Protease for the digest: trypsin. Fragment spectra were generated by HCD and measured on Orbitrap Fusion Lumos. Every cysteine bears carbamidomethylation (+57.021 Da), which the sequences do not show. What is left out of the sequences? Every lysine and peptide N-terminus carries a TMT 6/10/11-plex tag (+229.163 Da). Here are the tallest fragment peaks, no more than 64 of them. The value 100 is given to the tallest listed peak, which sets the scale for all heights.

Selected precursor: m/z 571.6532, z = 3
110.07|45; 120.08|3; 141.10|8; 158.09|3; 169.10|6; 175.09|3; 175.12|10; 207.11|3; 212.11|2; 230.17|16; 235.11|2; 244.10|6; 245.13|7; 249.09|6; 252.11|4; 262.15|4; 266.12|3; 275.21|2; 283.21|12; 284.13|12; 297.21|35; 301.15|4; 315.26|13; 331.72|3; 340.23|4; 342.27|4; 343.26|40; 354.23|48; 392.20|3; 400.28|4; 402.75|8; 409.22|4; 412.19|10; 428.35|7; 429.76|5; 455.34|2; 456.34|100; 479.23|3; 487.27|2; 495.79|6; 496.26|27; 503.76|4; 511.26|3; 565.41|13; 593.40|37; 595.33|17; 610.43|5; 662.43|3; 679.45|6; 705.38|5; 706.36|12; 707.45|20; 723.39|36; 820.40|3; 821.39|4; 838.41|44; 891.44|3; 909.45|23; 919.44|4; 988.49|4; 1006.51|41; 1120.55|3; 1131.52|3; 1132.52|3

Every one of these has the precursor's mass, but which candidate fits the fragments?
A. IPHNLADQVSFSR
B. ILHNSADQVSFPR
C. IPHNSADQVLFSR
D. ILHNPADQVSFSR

Choice D, ILHNPADQVSFSR. b and y ions matched to peaks: 11 for A, 10 for B, 4 for C and 19 for D.

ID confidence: 99%
Fragment assignments: Imm-H 110.07 | Imm-F 120.08 | int. PA-28 141.10 | y1-17 158.09 | int. PA 169.10 | y1 175.12 | int. SF-28 207.11 | int. NP 212.11 | intact tag 230.17 | int. SF 235.11 | int. DQ 244.10 | y2-17 245.13 | int. HN 252.11 | y2 262.15 | int. PAD 284.13 | b3^2+ 297.21 | a1 315.26 | b1 343.26 | b4^2+ 354.23 | y3-17 392.20 | b5^2+ 402.75 | y3 409.22 | int. PADQ 412.19 | a2 428.35 | b6-17^2+ 429.76 | b2 456.34 | y4-17 479.23 | b7-17^2+ 487.27 | b7^2+ 495.79 | y4 496.26 | y9^2+ 503.76 | int. PADQV 511.26 | a3 565.41 | b3 593.40 | y5 595.33 | a4 679.45 | y6-18 705.38 | y6-17 706.36 | b4 707.45 | y6 723.39 | y7-18 820.40 | y7-17 821.39 | y7 838.41 | y8-18 891.44 | y8 909.45 | y9-18 988.49 | y9 1006.51 | y10 1120.55